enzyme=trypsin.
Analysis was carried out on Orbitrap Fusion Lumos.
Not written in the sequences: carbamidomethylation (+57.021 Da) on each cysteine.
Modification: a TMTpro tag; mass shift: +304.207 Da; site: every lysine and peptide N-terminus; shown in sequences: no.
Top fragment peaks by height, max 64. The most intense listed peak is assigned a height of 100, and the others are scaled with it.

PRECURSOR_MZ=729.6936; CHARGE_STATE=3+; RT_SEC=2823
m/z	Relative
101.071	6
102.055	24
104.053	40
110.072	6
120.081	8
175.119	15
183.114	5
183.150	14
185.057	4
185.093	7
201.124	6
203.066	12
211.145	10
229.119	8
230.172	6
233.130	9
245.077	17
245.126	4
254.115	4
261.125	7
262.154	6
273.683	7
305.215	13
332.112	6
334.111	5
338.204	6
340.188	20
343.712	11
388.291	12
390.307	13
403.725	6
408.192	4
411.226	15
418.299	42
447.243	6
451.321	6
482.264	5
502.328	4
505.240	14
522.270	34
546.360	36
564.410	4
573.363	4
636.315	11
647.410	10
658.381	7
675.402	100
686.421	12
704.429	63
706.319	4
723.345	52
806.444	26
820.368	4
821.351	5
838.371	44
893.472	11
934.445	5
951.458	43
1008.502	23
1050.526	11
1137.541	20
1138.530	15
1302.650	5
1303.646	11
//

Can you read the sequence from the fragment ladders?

For precursor m/z 729.6936 and charge 3+: neutral mass 2186.059 Da.

Stepping through the y ions from the C-terminus, beginning from water plus a proton (19.018):
y1 175.119: +156.101 = R
y2 262.154: +87.035 = S
y4 522.270: +260.116 = possibly L/I + M(+15.99), or P + Y (order not shown)
y5 636.315: +114.045 = N
y6 723.345: +87.030 = S
y7 838.371: +115.026 = D
y8 951.458: +113.087 = L/I
y9 1050.526: +99.068 = V
Interval from the last y ion to the full peptide (MH+): 1136.54 = residues not identified by this step

b series, N-terminal residue first, counted from a proton (1.007):
b1 418.299: +417.292 = L/I with the terminal +304.21
b2 546.360: +128.061 = Q
b3 675.402: +129.042 = E
b4 806.444: +131.042 = M
b5 893.472: +87.028 = S
b6 1008.502: +115.030 = D
b7 1137.541: +129.039 = E

Result: LQEMSDEVLDSN<260.116>SR, incomplete where a mass is shown. Mass does not tell L from I, so L stands for either.

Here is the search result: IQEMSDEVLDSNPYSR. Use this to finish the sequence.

The gap of 260.116 is PY, calculated 260.116.
The whole peptide comes to 2186.049 Da, against 2186.059 measured.

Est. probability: 99%
Identified fragments: b3 = 675.40, y6 = 723.35, y7 = 838.37, y8 = 951.46, b1 = 418.30, Imm-M = 104.05, b2 = 546.36, y4 = 522.27, b4 = 806.44, Imm-E = 102.06, b6 = 1008.50, b7 = 1137.54, int DE = 245.08, y1 = 175.12, y4-NH3 = 505.24, whole tag = 305.22, a1 = 390.31, int SD = 203.07, y5 = 636.32, b5 = 893.47, y9 = 1050.53, a3 = 647.41, int PY-CO = 233.13, int EV = 229.12, int PY = 261.13, b3-NH3 = 658.38, int SDE = 332.11, int EV-CO = 201.12, y2 = 262.15, Imm-Q = 101.07, y14 2+ = 821.35, int SD-H2O = 185.06, y6-NH3 = 706.32, y7-H2O = 820.37, y2-NH3 = 245.13, y3-NH3 = 408.19